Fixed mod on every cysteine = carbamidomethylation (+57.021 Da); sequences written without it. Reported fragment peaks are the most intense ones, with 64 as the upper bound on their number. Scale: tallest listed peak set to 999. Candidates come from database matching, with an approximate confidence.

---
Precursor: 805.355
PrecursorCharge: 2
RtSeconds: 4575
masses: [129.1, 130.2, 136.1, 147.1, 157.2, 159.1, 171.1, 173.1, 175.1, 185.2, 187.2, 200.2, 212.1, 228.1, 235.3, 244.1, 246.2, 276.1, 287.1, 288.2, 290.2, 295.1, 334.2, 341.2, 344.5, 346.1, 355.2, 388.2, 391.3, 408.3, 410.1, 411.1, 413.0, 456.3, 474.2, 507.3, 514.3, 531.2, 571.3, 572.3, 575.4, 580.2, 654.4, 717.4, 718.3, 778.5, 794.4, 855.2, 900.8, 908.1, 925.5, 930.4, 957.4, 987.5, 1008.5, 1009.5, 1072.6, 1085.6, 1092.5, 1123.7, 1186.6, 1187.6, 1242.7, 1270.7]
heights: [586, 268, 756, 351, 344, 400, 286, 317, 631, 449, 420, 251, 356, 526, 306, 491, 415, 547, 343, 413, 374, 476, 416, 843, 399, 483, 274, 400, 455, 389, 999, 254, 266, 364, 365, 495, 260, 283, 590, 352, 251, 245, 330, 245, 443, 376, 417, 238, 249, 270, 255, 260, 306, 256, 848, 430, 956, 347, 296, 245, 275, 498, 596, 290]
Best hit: GAM[Oxidation]FDPSAVFYM[Oxidation]NK (99%)
Mods: oxidation on M3 and oxidation on M12
Formula: C72H104N16O22S2
Theoretical neutral mass: 1608.6953 Da
Share of listed intensity explained: 20%
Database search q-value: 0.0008
Source protein: Fructose-1,6-bisphosphatase (glpX, I7FJN7)
Order not fixed by the main ion series: G1-A2, P6-V9, M12-N13
Matched peaks: 129.1 -> b2 | 136.1 -> Y immonium | 147.1 -> y1 | 276.1 -> b3 | 408.3 -> y3 | 571.3 -> y4 | 718.3 -> y5 | 1072.6 -> y9 | 1187.6 -> y10

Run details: The specimen is from Mycolicibacterium smegmatis. enzyme=trypsin. Note that the instrument was Orbitrap Fusion. MS2 resolution: low (0.5 m/z tolerance).